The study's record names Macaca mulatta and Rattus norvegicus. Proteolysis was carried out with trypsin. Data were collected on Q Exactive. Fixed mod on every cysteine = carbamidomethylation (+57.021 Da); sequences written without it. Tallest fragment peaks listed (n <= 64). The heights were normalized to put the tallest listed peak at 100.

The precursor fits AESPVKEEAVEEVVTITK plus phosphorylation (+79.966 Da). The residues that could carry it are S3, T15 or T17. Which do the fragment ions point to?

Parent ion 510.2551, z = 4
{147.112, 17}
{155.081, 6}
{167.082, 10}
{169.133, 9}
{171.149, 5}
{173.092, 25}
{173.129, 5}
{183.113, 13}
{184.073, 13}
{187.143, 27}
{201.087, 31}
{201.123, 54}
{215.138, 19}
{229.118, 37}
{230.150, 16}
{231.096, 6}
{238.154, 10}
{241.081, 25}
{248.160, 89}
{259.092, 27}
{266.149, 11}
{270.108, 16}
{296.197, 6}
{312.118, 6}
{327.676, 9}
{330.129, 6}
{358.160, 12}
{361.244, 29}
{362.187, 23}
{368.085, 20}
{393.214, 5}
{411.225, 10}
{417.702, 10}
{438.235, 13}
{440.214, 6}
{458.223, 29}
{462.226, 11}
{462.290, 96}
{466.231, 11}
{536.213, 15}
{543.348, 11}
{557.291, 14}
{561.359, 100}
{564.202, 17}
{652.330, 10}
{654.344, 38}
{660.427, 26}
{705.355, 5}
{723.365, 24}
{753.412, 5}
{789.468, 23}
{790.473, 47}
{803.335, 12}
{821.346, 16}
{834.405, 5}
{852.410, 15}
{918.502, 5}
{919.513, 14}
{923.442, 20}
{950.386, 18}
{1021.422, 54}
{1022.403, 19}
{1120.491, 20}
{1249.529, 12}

When tested against y4 at 462.290, y5 at 561.359 and b9 at 1021.422, the placement at S3 holds and the placement at T15 does not. y2 at 248.160, y4 at 462.290 and y5 at 561.359 will fit S3 but will not fit T17. The modified residue is S3: AES[+79.9663]PVKEEAVEEVVTITK.

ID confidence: 99%
Interpreted peaks:
m/z 147.112: y1
m/z 173.092: a2
m/z 173.129: VT-CO internal
m/z 183.113: VT-H2O internal
m/z 187.143: TI-CO internal
m/z 201.087: b2
m/z 201.123: VT internal
m/z 215.138: TI internal
m/z 229.118: VE internal
m/z 230.150: y2-H2O
m/z 231.096: EE-CO internal
m/z 241.081: EE-H2O internal
m/z 248.160: y2
m/z 259.092: EE internal
m/z 270.108: b3-H3PO4
m/z 312.118: EEA-H2O internal
m/z 330.129: EEA internal
m/z 358.160: VEE internal
m/z 361.244: y3
m/z 362.187: b7-H3PO4++
m/z 368.085: b3
m/z 458.223: KEEA internal
m/z 462.226: b9-H3PO4++
m/z 462.290: y4
m/z 466.231: b5-H3PO4
m/z 536.213: a5
m/z 543.348: y5-H2O
m/z 561.359: y5
m/z 564.202: b5
m/z 654.344: PVKEEA internal
m/z 660.427: y6
m/z 723.365: b7-H3PO4
m/z 789.468: y7
m/z 803.335: b7-H2O
m/z 821.346: b7
m/z 852.410: b8-H3PO4
m/z 918.502: y8
m/z 923.442: b9-H3PO4
m/z 950.386: b8
m/z 1021.422: b9
m/z 1120.491: b10
m/z 1249.529: b11